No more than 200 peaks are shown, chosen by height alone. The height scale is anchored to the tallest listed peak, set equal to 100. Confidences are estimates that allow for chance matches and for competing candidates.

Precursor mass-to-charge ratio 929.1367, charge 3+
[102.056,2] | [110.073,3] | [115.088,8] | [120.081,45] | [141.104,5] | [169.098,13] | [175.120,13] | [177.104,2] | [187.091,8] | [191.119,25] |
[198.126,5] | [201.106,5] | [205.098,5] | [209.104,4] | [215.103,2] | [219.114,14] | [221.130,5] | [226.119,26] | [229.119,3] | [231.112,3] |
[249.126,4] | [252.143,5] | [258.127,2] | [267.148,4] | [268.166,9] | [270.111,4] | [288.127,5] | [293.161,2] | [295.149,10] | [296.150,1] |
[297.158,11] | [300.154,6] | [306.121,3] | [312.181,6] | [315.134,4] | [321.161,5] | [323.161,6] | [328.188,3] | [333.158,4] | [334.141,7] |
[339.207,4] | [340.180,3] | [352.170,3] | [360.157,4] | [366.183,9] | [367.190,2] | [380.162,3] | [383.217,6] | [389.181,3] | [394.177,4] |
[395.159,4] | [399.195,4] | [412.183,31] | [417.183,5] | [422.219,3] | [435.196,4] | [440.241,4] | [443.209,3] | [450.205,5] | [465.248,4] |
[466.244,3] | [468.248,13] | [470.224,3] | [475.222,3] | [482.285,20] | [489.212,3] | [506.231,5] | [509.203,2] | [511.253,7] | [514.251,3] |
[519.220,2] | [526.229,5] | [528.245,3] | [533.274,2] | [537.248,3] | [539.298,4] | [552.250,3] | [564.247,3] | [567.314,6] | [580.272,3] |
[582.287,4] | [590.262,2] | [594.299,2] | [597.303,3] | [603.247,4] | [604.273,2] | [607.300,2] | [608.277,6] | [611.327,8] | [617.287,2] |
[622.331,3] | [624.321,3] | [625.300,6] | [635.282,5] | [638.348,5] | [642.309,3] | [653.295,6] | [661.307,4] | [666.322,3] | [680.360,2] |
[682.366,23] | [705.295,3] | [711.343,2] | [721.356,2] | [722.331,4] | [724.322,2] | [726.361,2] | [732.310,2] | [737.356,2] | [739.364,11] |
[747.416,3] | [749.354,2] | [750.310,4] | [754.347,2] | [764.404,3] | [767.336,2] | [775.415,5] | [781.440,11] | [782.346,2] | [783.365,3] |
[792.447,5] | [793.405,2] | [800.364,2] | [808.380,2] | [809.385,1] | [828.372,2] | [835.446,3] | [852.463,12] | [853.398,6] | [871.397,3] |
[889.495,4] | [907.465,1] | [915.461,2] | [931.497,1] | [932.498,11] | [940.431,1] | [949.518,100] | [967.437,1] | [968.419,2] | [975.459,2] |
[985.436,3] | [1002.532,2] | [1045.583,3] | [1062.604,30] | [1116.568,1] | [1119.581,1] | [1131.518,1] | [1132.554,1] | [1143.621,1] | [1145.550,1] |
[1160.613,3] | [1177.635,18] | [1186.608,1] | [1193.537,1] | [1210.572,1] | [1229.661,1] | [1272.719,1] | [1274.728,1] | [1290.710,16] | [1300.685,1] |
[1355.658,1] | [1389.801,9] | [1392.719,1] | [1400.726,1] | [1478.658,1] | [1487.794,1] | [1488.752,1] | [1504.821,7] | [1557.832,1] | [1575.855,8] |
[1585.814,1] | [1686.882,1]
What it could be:
1. AFFGETFANPQADVLDIPAVAEVAHR, probability 0.99
Precursor mass error: +0.4 ppm
Bond coverage: 22 of 25
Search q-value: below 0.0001
Protein: O-acetyl-L-homoserine sulfhydrylase (metY, Q79VI4)
Residues: 158-183
Organism: Corynebacterium glutamicum
Residues the ladder does not order: A1-F2, G4-E5, P10-Q11
Fragment matches:
| m/z | ion |
|---|---|
| 102.056 | imm E |
| 110.073 | imm H |
| 120.081 | imm F |
| 141.104 | PA-CO internal |
| 169.098 | PA internal |
| 175.120 | y1 |
| 177.104 | FG-CO internal |
| 191.119 | a2 |
| 198.126 | PQ-CO internal |
| 201.106 | b2-H2O |
| 205.098 | FG internal |
| 209.104 | AH internal |
| 215.103 | DV internal |
| 219.114 | b2 |
| 221.130 | TF-CO internal |
| 226.119 | PQ internal |
| 229.119 | LD internal |
| 231.112 | TF-H2O internal |
| 249.126 | TF internal |
| 268.166 | PAV internal |
| 295.149 | y2-NH3 |
| 296.150 | y2-NH3 iso1 |
| 297.158 | y5-H2O(2+) |
| 300.154 | VAE internal |
| 312.181 | y2 |
| 328.188 | DVL internal |
| 333.158 | FAN internal |
| 334.141 | FGE internal |
| 339.207 | PAVA internal |
| 352.170 | FFG internal |
| 366.183 | b3 |
| 367.190 | b3 iso1 |
| 383.217 | y3 |
| 412.183 | PQAD internal |
| 468.248 | PAVAE internal |
| 482.285 | y4 |
| 511.253 | PQADV internal |
| 552.250 | b5 |
| 567.314 | PAVAEV internal |
| 594.299 | y5-NH3 |
| 611.327 | y5 |
| 625.300 | a6 |
| 635.282 | b6-H2O |
| 653.295 | b6 |
| 682.366 | y6 |
| 764.404 | y7-NH3 |
| 781.440 | y7 |
| 782.346 | b7-H2O |
| 800.364 | b7 |
| 835.446 | y8-NH3 |
| 852.463 | y8 |
| 853.398 | b8-H2O |
| 871.397 | b8 |
| 931.497 | y9-H2O |
| 932.498 | y9-NH3 |
| 949.518 | y9 |
| 967.437 | b9-H2O |
| 968.419 | b9-NH3 |
| 985.436 | b9 |
| 1045.583 | y10-NH3 |
| 1062.604 | y10 |
| 1160.613 | y11-NH3 |
| 1177.635 | y11 |
| 1193.537 | b11-NH3 |
| 1210.572 | b11 |
| 1272.719 | y12-H2O |
| 1290.710 | y12 |
| 1389.801 | y13 |
| 1478.658 | b14-NH3 |
| 1487.794 | y14-NH3 |
| 1504.821 | y14 |
| 1557.832 | y15-H2O |
| 1575.855 | y15 |
| 1686.882 | y16-NH3 |

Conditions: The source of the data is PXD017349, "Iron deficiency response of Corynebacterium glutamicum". The sample was sourced from Corynebacterium glutamicum ATCC 13032. Sample details: strain: ATCC 13032; genotype: wild type; material: cells; medium: glucose minimal medium; time: late exponential phase; treatment: regular iron; dose: 36 µM iron. Proteins were subjected to digestion with trypsin. Measurements were performed with TripleTOF 6600 as the instrument.